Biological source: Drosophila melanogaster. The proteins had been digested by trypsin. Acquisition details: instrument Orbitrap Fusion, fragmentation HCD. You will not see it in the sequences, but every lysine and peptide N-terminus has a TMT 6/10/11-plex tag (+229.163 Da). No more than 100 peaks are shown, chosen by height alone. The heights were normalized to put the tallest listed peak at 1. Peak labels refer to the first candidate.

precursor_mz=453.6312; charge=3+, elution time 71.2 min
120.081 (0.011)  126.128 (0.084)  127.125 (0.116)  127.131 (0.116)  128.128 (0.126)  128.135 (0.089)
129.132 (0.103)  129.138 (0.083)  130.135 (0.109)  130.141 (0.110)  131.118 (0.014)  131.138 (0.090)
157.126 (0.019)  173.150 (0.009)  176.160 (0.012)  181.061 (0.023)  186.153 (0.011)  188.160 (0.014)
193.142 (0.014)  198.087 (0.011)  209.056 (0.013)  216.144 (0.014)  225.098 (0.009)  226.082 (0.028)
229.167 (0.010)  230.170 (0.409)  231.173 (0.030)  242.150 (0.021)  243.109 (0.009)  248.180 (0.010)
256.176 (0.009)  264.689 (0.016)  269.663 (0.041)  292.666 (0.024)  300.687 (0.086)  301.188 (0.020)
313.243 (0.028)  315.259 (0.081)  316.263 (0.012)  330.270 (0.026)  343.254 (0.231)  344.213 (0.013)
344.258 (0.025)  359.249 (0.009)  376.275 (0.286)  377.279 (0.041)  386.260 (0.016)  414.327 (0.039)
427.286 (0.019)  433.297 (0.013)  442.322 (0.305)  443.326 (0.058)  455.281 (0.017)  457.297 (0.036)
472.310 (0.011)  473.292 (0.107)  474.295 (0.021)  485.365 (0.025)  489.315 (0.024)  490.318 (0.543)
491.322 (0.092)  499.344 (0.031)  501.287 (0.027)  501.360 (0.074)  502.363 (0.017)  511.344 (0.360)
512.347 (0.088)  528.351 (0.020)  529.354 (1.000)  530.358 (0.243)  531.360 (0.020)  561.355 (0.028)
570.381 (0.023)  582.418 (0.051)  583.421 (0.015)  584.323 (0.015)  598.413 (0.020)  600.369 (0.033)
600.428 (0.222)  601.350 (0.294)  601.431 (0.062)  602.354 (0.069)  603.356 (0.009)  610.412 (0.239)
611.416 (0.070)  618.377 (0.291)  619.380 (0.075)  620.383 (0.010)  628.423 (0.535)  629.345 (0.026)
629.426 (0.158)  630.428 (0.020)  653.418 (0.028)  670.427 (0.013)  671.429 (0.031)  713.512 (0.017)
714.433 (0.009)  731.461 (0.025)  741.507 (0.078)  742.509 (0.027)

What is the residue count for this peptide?
8 residues in total.

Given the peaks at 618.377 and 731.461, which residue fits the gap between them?
The match is leucine or isoleucine (L/I): gap 113.084, residue mass 113.084.

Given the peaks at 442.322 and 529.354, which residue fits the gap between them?
Subtraction gives 87.032, which matches the residue mass of serine (S) (87.032).

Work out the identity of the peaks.
126.128 → reporter ion
127.125 → reporter ion
127.131 → reporter ion
128.128 → reporter ion
128.135 → reporter ion
129.132 → reporter ion
129.138 → reporter ion
130.135 → reporter ion
130.141 → reporter ion
131.138 → reporter ion
230.170 → intact tag
231.173 → intact tag M+1
242.150 → int IQ
243.109 → int QN
315.259 → a1
316.263 → a1 M+1
343.254 → b1
344.258 → b1 M+1
359.249 → y1-NH3
376.275 → y1
377.279 → y1 M+1
414.327 → a2
442.322 → b2
443.326 → b2 M+1
472.310 → y2-H2O
473.292 → y2-NH3
474.295 → y2-NH3 M+1
490.318 → y2
491.322 → y2 M+1
501.360 → a3
502.363 → a3 M+1
511.344 → b3-H2O
512.347 → b3-H2O M+1
529.354 → b3
530.358 → b3 M+1
531.360 → b3 M+2
600.369 → y3-H2O
600.428 → a4
601.350 → y3-NH3
601.431 → a4 M+1
602.354 → y3-NH3 M+1
603.356 → y3-NH3 M+2
610.412 → b4-H2O
611.416 → b4-H2O M+1
618.377 → y3
619.380 → y3 M+1
620.383 → y3 M+2
628.423 → b4
629.426 → b4 M+1
630.428 → b4 M+2
713.512 → a5
714.433 → y4-NH3
731.461 → y4
741.507 → b5
742.509 → b5 M+1

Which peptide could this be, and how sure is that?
{"LVSVIQNK": 0.99}